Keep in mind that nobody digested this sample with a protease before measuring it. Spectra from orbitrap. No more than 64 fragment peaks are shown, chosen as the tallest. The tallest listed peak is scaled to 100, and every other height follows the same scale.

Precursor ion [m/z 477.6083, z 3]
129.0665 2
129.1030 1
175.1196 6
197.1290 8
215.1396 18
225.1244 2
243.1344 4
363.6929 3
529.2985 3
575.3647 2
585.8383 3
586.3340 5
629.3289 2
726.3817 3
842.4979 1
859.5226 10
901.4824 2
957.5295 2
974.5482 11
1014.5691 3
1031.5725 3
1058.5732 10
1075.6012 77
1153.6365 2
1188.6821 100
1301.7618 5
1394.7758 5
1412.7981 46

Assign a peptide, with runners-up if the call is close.
EIITDRQSGKKR
Certainty: high

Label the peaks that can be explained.
1188.6821: y10; 1075.6012: y9; 215.1396: a2; 974.5482: y8; 1058.5732: y9-NH3; 859.5226: y7; 175.1196: y1; 586.3340: y10-NH3++; 1301.7618: y11; 243.1344: b2; 529.2985: y9-H2O++; 585.8383: y10-H2O++; 575.3647: y5; 225.1244: b2-H2O; 957.5295: y8-NH3; 842.4979: y7-NH3

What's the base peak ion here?
m/z 1188.6821 is due to y10, that is, the last 10 residues (ITDRQSGKKR), charge 1+.